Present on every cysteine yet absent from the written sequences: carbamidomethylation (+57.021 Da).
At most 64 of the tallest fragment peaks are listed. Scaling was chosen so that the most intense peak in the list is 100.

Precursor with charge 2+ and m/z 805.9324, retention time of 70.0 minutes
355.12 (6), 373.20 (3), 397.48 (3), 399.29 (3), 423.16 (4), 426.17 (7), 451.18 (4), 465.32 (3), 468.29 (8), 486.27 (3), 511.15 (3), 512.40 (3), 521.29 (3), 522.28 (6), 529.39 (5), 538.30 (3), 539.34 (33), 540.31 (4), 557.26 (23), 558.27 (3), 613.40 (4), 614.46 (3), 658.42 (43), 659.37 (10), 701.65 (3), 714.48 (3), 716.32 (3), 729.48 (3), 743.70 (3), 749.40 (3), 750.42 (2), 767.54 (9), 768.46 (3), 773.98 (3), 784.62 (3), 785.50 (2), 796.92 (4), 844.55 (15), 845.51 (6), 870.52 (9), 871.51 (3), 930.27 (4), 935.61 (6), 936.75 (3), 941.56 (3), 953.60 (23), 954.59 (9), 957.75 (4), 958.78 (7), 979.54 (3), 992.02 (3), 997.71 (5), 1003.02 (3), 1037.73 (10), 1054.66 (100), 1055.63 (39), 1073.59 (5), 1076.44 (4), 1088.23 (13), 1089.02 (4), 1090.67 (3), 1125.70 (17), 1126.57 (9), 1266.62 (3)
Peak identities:
ion	m/z
b4	373.20
b5-H2O	468.29
b5	486.27
a6	529.39
b6-H2O	539.34
b6-H2O isotope	540.31
b6	557.26
b6 isotope	558.27
y6	658.42
y6 isotope	659.37
b8	767.54
b8 isotope	768.46
y7	844.55
y7 isotope	845.51
b9-H2O	935.61
b9-H2O isotope	936.75
b9	953.60
b9 isotope	954.59
y9	1054.66
y9 isotope	1055.63
y10	1125.70
y10 isotope	1126.57
Candidate: SIGDLAPLWPTDVAR (confident, 99%)
PTMs: none; Calculated mass: 1609.8464 Da; Backbone bonds with an ion: 5 of 14; Residues the ladder does not order: S1-D4, P7-L8, P10-R15

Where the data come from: Sample origin: Cutibacterium granulosum DSM 20700. Proteolysis: trypsin. Instrument: Orbitrap Fusion Lumos; fragmentation: CID. Fragment tolerance: 0.5 m/z.